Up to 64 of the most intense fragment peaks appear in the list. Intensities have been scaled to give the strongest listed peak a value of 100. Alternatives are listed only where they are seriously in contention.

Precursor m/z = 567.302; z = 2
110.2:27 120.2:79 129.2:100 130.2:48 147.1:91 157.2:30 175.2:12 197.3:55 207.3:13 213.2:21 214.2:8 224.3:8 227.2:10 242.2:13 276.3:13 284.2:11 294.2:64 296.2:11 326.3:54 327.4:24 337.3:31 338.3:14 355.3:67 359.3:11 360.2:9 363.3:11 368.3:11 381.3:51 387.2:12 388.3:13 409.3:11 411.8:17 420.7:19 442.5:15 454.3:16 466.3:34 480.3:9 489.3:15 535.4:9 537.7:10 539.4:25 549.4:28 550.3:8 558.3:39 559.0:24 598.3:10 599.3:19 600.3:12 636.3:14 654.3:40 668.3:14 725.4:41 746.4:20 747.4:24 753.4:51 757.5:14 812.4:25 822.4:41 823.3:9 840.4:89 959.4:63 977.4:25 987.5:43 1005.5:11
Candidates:
1. RPPDSTVSFK - 99%
Mods: none; Monoisotopic mass: 1132.5877 Da; Intensity explained: 48%; Backbone bonds with an ion: 6 of 9; Protein: Uncharacterized protein (SPN3US_0060, G5DEF3); Precursor neutral mass: 1132.589 Da
Marked peaks:
| m/z | ion |
|---|---|
| 120.2 | imm F |
| 129.2 | a1 |
| 147.1 | y1 |
| 294.2 | y2 |
| 381.3 | y3 |
| 420.7 | b8^2 |
| 466.3 | b4 |
| 480.3 | y4 |
| 489.3 | y9^2 |
| 558.3 | parent-H2O^2 |
| 636.3 | b6-H2O |
| 654.3 | b6 |
| 668.3 | y6 |
| 753.4 | b7 |
| 812.4 | a8 |
| 822.4 | b8-H2O |
| 823.3 | b8-H2O M+1 |
| 840.4 | b8 |
| 977.4 | y9 |
| 987.5 | b9 |

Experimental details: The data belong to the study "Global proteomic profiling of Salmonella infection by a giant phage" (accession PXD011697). The specimen is from Salmonella phage SPN3US. Sample conditions: material: cells; medium: M9CA medium with glucose. Proteolytic enzyme: trypsin. Acquisition instrument: Orbitrap Fusion Lumos. Fragment tolerance: 0.5 m/z.